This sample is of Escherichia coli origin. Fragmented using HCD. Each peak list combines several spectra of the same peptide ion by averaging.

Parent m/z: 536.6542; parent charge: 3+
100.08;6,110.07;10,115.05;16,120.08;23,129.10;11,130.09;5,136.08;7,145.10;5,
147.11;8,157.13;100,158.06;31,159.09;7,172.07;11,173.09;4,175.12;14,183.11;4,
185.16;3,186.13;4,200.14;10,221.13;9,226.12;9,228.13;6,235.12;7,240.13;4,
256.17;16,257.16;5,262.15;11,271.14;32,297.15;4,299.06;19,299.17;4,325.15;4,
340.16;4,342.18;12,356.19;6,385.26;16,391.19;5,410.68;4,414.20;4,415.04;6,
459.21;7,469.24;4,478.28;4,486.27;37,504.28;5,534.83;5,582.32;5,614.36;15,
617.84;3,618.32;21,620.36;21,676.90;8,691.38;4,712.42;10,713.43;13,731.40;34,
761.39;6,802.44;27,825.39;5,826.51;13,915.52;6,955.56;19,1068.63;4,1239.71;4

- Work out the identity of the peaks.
  m/z 129.10: y1-H2O
m/z 130.09: y1-NH3
m/z 147.11: y1
m/z 157.13: a2
m/z 172.07: internal GN
m/z 200.14: internal NI-CO
m/z 228.13: internal NI
m/z 256.17: b3
m/z 257.16: y2-H2O
m/z 299.17: y5-NH3++
m/z 340.16: internal PNQ
m/z 356.19: internal AIGN
m/z 414.20: internal GNIE
m/z 469.24: y4-NH3
m/z 478.28: y8++
m/z 486.27: y4
m/z 534.83: y9++
m/z 614.36: y5
m/z 620.36: y11++
m/z 676.90: y12++
m/z 712.42: y13++
m/z 713.43: y6
m/z 826.51: y7
m/z 955.56: y8
m/z 1239.71: y11

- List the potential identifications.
  ALAIGNIELVKPNQK, probability 0.99

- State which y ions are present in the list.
  y1, y4, y5, y6, y7, y8, y9, y11, y12 and y13.

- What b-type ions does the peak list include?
  b3.

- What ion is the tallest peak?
  It is a2 at m/z 157.13: the first 2 residues (AL), charge 1+, minus CO.

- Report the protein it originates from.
  ATP-dependent 6-phosphofructokinase isozyme 2 (pfkB, P06999), residues 175 to 189.